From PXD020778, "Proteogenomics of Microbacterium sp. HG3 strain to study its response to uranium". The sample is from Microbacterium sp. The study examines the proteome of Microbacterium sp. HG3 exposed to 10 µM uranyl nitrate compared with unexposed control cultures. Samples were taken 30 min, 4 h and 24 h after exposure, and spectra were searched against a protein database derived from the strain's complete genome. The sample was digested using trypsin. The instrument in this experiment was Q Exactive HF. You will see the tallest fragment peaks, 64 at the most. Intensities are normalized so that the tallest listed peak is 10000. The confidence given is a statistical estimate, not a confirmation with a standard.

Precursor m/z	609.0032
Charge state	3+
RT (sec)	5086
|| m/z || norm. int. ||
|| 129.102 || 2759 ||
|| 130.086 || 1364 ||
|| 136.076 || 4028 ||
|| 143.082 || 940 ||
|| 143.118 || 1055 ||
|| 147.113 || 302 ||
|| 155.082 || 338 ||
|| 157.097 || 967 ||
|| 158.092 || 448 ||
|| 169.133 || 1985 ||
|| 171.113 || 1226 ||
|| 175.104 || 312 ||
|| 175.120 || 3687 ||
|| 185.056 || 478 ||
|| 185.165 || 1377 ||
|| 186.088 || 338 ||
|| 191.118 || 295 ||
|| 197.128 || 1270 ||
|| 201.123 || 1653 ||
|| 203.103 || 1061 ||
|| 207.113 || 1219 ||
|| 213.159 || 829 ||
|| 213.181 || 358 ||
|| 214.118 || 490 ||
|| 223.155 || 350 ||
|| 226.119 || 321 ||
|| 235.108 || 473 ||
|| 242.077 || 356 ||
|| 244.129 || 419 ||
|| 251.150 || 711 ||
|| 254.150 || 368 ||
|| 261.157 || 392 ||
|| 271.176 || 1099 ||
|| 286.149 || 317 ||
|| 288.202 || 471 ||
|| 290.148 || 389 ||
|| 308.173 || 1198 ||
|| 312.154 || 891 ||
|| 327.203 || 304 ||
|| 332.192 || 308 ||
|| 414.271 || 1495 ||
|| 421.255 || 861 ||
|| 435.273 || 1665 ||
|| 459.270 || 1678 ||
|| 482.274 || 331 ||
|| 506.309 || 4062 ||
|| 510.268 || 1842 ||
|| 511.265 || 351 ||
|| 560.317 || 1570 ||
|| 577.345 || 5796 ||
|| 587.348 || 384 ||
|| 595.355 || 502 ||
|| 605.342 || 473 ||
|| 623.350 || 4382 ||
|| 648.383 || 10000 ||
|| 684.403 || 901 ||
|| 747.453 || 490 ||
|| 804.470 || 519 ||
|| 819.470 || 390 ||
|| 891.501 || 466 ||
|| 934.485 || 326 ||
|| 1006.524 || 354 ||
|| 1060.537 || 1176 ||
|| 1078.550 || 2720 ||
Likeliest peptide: TTGLHIPVDSGVAAAFLR, almost certain, 99%
Formula: C82H133N23O24
Mass error: -0.9 ppm
Share of listed intensity explained: 75%
Backbone bonds with an ion: 13 of 17
Protein: Short-chain dehydrogenase (RSA3_08345, A0A147F878)
Position in protein: 661-678
Precursor neutral mass: 1823.988 Da
Order not shown by the fragments: G3-H5, P7-V8
Peak identities:
  129.102 int(GV-CO)
  143.082 int(AA)
  143.118 int(GL-CO)
  157.097 int(GV)
  158.092 y1-NH3
  169.133 int(PV-CO)
  171.113 int(GL)
  175.120 y1
  197.128 int(PV)
  203.103 b2
  214.118 int(AAA)
  223.155 int(LH-CO)
  226.119 int(SGV-H2O)
  244.129 int(SGV)
  251.150 int(LH)
  271.176 y2-NH3
  288.202 y2
  290.148 int(AAF)
  308.173 int(GLH)
  312.154 int(PVD)
  421.255 int(GLHI)
  435.273 y3
  482.274 a5
  506.309 y4
  510.268 b5
  511.265 b10^2
  560.317 y5-NH3
  577.345 y5
  595.355 a6
  605.342 b6-H2O
  623.350 b6
  648.383 y6
  747.453 y7
  804.470 y8
  819.470 b8
  891.501 y9
  934.485 b9
  1006.524 y10
  1060.537 b11-H2O
  1078.550 b11